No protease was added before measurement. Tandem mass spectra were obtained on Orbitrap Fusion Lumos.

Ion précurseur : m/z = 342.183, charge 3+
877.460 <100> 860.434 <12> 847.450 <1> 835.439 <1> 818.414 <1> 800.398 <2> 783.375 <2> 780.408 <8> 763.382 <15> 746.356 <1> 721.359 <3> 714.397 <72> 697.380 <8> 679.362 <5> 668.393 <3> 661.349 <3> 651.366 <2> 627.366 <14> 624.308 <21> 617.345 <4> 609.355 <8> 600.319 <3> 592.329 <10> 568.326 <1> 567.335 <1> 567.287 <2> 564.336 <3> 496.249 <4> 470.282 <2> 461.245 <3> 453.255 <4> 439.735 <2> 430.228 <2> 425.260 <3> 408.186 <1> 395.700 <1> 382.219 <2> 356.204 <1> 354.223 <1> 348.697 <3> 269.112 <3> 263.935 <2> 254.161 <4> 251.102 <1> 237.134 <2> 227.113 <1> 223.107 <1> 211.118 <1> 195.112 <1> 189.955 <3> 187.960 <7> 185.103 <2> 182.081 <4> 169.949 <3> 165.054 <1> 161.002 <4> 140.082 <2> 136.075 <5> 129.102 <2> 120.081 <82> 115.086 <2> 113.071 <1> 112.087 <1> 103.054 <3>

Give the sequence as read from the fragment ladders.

A precursor at m/z 342.183 with charge 3+ means a neutral mass of 1023.527 Da.

The y ions, taken from the C-terminus, build up from water plus a proton (19.018):
y1 182.081: +163.063 = Y
y2 269.112: +87.031 = S
y4 496.249: +227.137 = a gap, perhaps A + R, or L/I + N, or Q + V
y5 567.287: +71.038 = A
y6 624.308: +57.021 = G
y7 780.408: +156.100 = R
y8 877.460: +97.052 = P
Intact peptide (MH+) less the final y ion: 147.07 = F

So far the sequence reads FPRGA<227.137>SY, with masses in place of the unread parts.

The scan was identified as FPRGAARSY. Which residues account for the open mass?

The gap of 227.137 is AR, calculated 227.138.
Peptide mass: 1023.525 Da (calculated).

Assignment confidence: 99%
Labelled peaks:
mz,ion
877.460,y8
120.081,imm F
624.308,y6
763.382,y7-NH3
860.434,y8-NH3
780.408,y7
609.355,PRGAAR internal
136.075,imm Y
453.255,PRGAA internal
182.081,y1
496.249,y4
254.161,PR internal
600.319,b6
269.112,y2
430.228,y8-H2O^2+
567.287,y5
382.219,PRGA internal
408.186,y3-NH3
112.087,imm R-NH3
251.102,y2-H2O
356.204,RGAA internal